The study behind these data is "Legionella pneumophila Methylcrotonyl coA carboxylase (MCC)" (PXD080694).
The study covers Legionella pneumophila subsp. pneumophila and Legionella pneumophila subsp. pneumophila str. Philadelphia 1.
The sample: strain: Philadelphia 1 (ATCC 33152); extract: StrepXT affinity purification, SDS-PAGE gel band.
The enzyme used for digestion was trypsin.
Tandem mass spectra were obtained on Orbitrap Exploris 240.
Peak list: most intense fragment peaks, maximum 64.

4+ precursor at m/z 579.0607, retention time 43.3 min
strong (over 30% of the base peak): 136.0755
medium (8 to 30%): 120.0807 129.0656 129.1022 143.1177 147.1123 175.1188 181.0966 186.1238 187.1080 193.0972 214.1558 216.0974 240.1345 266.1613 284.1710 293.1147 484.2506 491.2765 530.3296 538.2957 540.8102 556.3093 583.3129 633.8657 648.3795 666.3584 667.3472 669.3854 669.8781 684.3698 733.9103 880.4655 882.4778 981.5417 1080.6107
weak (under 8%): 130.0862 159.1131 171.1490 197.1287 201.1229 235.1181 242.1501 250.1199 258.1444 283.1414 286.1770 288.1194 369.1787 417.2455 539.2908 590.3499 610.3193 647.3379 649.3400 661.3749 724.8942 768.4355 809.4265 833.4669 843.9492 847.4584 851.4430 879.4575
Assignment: QIVTNAGYEASVVVNK(+57.02)VAEHK
Estimated confidence: fairly high, 90%
Mods: carbamidomethylation on K16 | Formula: C101H165N29O33 | Mass error: +0.5 ppm | Source protein: Chaperonin GroEL (groEL, Q5ZXP3) | Residues: 452-472 | Protein's organism: Legionella pneumophila
Annotated peaks:
internal-AG: 129.0656
y1-H2O: 129.1022
y1-NH3: 130.0862
Y immonium: 136.0755
y1: 147.1123
internal-SV-CO: 159.1131
internal-SV: 187.1080
internal-VT: 201.1229
a2: 214.1558
internal-TN: 216.0974
internal-ASV-H2O: 240.1345
b2: 242.1501
internal-ASV: 258.1444
y2-H2O: 266.1613
y2: 284.1710
internal-SVV: 286.1770
internal-EAS: 288.1194
internal-YE: 293.1147
y4: 484.2506
y8^2: 491.2765
b5-H2O: 538.2957
b5-NH3: 539.2908
y9^2: 540.8102
b5: 556.3093
y5: 583.3129
y10^2: 590.3499
b6-NH3: 610.3193
y11^2: 633.8657
b7-H2O: 666.3584
b7-NH3: 667.3472
y12^2: 669.3854
b7: 684.3698
y13-H2O^2: 724.8942
y13^2: 733.9103
y6: 768.4355
y15^2: 843.9492
y16^2: 879.4575
y7: 882.4778
y8: 981.5417
y9: 1080.6107